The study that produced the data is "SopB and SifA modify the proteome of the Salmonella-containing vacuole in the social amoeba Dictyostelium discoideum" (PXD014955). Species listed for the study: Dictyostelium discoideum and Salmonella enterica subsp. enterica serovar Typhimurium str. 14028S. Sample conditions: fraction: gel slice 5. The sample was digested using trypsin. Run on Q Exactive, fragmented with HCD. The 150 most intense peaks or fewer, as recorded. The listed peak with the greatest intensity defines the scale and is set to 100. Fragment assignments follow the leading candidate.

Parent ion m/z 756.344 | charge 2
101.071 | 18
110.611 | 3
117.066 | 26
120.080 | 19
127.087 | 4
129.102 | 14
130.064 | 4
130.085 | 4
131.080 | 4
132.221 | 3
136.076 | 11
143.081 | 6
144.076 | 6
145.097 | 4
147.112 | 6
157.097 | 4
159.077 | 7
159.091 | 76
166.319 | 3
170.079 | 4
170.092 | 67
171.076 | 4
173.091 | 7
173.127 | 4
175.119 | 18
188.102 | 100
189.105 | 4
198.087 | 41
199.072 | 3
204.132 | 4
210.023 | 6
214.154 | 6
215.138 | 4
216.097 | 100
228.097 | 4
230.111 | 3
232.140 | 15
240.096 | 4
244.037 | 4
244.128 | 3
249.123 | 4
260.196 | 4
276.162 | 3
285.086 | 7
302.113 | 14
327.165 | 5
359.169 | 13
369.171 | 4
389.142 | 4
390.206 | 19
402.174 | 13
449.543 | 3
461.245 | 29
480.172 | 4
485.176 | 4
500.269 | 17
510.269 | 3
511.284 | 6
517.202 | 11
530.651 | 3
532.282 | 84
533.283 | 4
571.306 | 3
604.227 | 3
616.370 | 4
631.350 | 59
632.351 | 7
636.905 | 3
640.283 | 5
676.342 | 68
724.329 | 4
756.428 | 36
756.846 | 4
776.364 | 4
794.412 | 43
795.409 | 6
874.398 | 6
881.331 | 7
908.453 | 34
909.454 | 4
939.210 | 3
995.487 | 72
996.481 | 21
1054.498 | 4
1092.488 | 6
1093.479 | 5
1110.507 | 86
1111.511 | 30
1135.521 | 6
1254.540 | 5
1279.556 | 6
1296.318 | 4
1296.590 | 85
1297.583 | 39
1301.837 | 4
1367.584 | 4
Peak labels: 175.12 y(1) +R, 276.16 y(2) +T, 390.21 y(3) +N, 461.25 y(4) +A, 532.28 y(5) +A, 631.35 y(6) +V, 794.41 y(7) +Y, 908.45 y(8) +N, 995.49 y(9) +S, 1110.51 y(10) +D, 1296.59 y(11) +W, 216.10 b(2) +[Carbamidomethyl]-SA, 402.17 b(3) +W, 517.20 b(4) +D, 604.23 b(5) +S, 881.33 b(7) +NY, 1279.56 y(11)-NH3, 640.28 y(11)-NH3²⁺, 198.09 b(2)-H2O, 117.07 a(1), 188.10 a(2), 143.08 internal AA, 302.11 internal WD, 389.14 internal WDS, 480.17 internal DSNY, 136.08 imm(Y), 159.09 imm(W), 189.11 a(2)+i, 533.28 y(5)+i, 632.35 y(6)+i, 795.41 y(7)+i, 909.45 y(8)+i, 996.48 y(9)+i, 1111.51 y(10)+i, 1297.58 y(11)+i
Rank 1: [Carbamidomethyl]-SAWDSNYVAANTR [70%] / other [30%]
Precursor neutral mass: 1510.673 Da